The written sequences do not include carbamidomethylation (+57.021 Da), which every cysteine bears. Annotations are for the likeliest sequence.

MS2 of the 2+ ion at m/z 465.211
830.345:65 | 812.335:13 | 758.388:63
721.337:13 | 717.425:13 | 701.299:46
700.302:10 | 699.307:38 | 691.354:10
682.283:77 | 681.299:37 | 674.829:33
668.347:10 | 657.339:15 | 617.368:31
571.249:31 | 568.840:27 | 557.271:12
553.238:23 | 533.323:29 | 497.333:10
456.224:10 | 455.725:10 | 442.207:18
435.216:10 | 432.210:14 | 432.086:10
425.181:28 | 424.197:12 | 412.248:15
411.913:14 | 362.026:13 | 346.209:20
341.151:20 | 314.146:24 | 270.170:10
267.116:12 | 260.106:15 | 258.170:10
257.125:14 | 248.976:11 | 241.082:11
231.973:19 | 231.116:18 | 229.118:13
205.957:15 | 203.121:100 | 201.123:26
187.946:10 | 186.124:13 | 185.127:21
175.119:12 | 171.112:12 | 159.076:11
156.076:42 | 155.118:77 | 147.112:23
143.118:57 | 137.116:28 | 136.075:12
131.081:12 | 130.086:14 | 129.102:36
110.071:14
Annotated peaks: {"H immonium": 110.071, "y(1)": 156.076, "a(2)": 203.121, "b(2)": 231.116, "y(2)": 257.125, "y(3)": 314.146, "y(6)-H2O^2": 341.151, "y(4)-H2O": 424.197, "y(4)-NH3": 425.181, "y(4)": 442.207, "y(5)-H2O": 553.238, "y(5)": 571.249, "y(6)-H2O": 681.299, "y(6)-NH3": 682.283, "y(6)": 699.307, "y(7)-H2O": 812.335, "y(7)": 830.345}
Proposed sequence: VMQEQGTH - 0.99
Calculated mass: 928.4073 Da | Intensity explained: 38% | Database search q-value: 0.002 | Source protein: Myosin-9 (MYH9, P35579) | Location: 546-553 | Neutral mass: 928.407 Da | Residues whose order the peaks leave open: none

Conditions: Sampled organism(s): Homo sapiens. Recorded for this sample: strain: PC-3; material: cells; extract: streptavidin pull-down of APEX-biotinylated proteins; silac mix: light empty-vector APEX control and heavy APEX-G3BP1. Proteins were proteolysed with trypsin. MS/MS on Orbitrap Fusion Lumos, fragmentation by HCD.